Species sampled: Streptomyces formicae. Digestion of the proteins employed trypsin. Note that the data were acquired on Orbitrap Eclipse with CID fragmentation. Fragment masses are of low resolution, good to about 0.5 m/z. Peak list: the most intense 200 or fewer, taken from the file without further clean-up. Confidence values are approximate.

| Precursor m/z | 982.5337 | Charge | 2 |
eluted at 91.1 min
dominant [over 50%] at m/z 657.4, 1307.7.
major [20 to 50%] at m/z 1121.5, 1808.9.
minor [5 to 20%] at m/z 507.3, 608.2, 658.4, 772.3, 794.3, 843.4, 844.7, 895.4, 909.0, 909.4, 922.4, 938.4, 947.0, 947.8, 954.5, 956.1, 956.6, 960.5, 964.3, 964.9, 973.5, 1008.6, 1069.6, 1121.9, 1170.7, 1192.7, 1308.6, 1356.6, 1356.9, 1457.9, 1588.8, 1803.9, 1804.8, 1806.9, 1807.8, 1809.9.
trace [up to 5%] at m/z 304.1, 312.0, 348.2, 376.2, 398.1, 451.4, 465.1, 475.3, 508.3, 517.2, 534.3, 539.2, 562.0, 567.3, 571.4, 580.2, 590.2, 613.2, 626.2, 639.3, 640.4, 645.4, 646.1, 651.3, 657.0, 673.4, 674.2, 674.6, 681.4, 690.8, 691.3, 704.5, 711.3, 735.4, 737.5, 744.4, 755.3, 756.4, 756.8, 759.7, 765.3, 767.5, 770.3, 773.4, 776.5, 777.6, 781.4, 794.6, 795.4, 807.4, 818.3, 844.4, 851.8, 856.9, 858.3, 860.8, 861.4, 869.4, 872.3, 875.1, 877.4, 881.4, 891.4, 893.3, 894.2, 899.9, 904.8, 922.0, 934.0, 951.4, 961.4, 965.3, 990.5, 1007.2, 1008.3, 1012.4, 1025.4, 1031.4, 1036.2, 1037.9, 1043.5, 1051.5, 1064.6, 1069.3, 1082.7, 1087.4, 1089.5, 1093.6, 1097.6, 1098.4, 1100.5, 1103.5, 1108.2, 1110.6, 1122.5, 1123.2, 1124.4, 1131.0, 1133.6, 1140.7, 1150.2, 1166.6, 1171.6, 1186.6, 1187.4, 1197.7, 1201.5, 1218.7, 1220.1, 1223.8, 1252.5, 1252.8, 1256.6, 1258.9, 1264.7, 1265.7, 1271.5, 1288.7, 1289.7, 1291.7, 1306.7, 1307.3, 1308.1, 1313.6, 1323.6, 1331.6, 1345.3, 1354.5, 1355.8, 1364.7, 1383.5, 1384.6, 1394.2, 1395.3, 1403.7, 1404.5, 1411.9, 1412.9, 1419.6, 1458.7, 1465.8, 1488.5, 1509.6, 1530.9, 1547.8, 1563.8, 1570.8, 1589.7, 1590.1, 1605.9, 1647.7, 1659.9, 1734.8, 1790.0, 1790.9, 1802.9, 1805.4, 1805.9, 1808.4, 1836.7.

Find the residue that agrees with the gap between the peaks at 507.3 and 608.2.
Measured gap 100.9 versus residue mass 101.0: a match to threonine (T).

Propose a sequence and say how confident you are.
[+304.2071]-AMTWTLLADGPAGTVR
Probability correct: 0.99

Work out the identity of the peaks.
1307.7: b9, 657.4: y7, 1121.5: b7, 1588.8: y15, 658.4: y7 isotope, 608.2: b3, 843.4: y9, 956.6: y10, 1008.6: b6, 1170.7: y12, 895.4: b5, 973.5: p-H2O 2+, 938.4: y10-H2O, 1192.7: b8, 507.3: b2, 1457.9: y14, 1069.6: y11, 794.3: b4, 1289.7: b9-H2O, 376.2: b1, 1171.6: y12 isotope, 990.5: b6-H2O, 639.3: y7-H2O, 1458.7: y14 isotope, 1364.7: b10, 1103.5: b7-H2O, 1790.0: b15, 844.4: y9 isotope, 877.4: b5-H2O, 776.5: b4-H2O, 590.2: b3-H2O, 1051.5: y11-H2O, 1790.9: b15 isotope, 508.3: b2 isotope

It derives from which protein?
Flagellar hook-length control protein FliK (KY5_7610, A0A291QM47), residues 38 to 53.

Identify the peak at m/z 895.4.
m/z: 895.4 | Ion: b5 | Description: the first 5 residues (AMTWT), charge 1+

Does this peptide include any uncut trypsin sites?
No, none.

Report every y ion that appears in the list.
y7, y9, y10, y11, y12, y14 and y15.